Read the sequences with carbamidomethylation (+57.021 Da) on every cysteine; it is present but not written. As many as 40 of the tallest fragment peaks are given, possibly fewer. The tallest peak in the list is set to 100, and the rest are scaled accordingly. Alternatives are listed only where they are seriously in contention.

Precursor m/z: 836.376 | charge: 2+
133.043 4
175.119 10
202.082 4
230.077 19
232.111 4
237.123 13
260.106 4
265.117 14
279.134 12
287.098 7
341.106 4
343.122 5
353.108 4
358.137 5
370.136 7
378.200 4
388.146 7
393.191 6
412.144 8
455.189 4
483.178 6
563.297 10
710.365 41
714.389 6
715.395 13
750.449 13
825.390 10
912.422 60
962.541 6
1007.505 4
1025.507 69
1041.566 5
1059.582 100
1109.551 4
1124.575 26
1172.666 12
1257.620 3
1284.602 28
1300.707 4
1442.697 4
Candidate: NDGTCVISDFGLSMR - 0.99
Modifications: only the fixed ones
Calculated mass: 1670.7392 Da
Explained intensity: 57%
Backbone bonds with an ion: 11 of 14
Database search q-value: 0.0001
Neutral mass: 1670.737 Da
Order taken from the database: N1-D2, G11-L12, S13-M14
Labelled peaks: y1 = 175.119, y3 = 393.191, y5 = 563.297, y6 = 710.365, y7 = 825.390, y8 = 912.422, y9 = 1025.507, y10 = 1124.575, y11 = 1284.602, b2 = 230.077, b3 = 287.098, b4 = 388.146, y9-H2O = 1007.505, b4-H2O = 370.136, a2 = 202.082, CV-CO internal = 232.111, CV internal = 260.106, imm(C(cam)) = 133.043

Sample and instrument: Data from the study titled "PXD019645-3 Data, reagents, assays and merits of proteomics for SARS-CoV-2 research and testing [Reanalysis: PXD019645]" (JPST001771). The sample: material: cells. Digested with trypsin. Note that the instrument was Orbitrap Fusion Lumos.